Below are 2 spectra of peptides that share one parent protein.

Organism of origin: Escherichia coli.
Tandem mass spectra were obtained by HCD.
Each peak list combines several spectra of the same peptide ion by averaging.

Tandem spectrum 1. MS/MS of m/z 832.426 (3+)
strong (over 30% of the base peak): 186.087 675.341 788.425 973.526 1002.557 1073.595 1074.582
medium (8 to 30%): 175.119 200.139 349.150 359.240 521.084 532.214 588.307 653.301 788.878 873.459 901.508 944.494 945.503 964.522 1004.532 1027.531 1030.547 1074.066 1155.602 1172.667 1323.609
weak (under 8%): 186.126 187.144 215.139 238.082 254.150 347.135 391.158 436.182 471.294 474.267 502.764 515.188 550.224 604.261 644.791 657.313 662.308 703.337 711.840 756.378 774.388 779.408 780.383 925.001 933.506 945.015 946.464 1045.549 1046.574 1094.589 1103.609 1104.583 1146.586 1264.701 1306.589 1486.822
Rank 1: ANYSNPPAH(cam)GASVVATILSNDALR
Assignment confidence: near certain
Other contenders: -
Fragment assignments: 175.119 (y1), 186.087 (b2), 187.144 (int. TI-CO), 215.139 (int. TI), 349.150 (b3), 359.240 (y3), 436.182 (b4), 474.267 (y4), 532.214 (b5-H2O), 550.224 (b5), 588.307 (y5), 604.261 (b12-NH3++), 653.301 (b13-H2O++), 662.308 (b13++), 675.341 (y6), 711.840 (b14++), 788.425 (y7), 788.878 (b16-H2O++), 901.508 (y8), 925.001 (y18++), 964.522 (y19-H2O++), 973.526 (y19++), 1002.557 (y9), 1030.547 (y20++), 1073.595 (y10), 1074.066 (y21++), 1074.582 (y21++ 13C), 1146.586 (y22-H2O++), 1155.602 (y22++), 1172.667 (y11), 1306.589 (b13-NH3), 1323.609 (b13), 1486.822 (y15)

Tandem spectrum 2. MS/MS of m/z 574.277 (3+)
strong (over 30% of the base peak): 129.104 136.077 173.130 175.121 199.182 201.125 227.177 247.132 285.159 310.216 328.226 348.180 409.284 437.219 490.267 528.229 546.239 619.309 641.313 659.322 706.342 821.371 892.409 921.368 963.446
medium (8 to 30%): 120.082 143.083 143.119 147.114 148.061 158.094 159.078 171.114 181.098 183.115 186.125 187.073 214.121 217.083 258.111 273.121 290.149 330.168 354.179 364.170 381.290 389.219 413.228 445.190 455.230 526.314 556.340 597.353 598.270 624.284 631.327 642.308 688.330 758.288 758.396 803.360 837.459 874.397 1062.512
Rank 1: (cam)-VGAC(cam)TLVAADSETVDR
Assignment confidence: near certain
Other contenders: -
Fragment assignments: 129.104 (a1), 143.083 (int. AA), 143.119 (int. VA-CO), 158.094 (y1-NH3), 159.078 (int. AD-CO), 171.114 (int. VA), 173.130 (int. TV-CO), 175.121 (y1), 183.115 (int. TV-H2O), 186.125 (a2), 187.073 (int. AD), 201.125 (int. TV), 214.121 (b2), 217.083 (int. SE), 258.111 (int. AAD), 273.121 (y2-NH3), 285.159 (b3), 290.149 (y2), 330.168 (int. ETV), 389.219 (y3), 445.190 (b4), 490.267 (y4), 528.229 (b5-H2O), 546.239 (b5), 619.309 (y5), 631.327 (a6), 641.313 (b6-H2O), 642.308 (b6-H2O 13C), 659.322 (b6), 688.330 (y6-H2O), 706.342 (y6), 758.396 (b7), 803.360 (y7-H2O), 821.371 (y7), 874.397 (y8-H2O), 892.409 (y8), 963.446 (y9), 1062.512 (y10)

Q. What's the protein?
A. Aspartate aminotransferase (aspC, P00509).

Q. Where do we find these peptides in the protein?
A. VGACTLVAADSETVDR (255-270), ANYSNPPAHGASVVATILSNDALR (281-304).

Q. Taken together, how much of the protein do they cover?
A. They cover 10% of the protein, 40 of its 396 residues.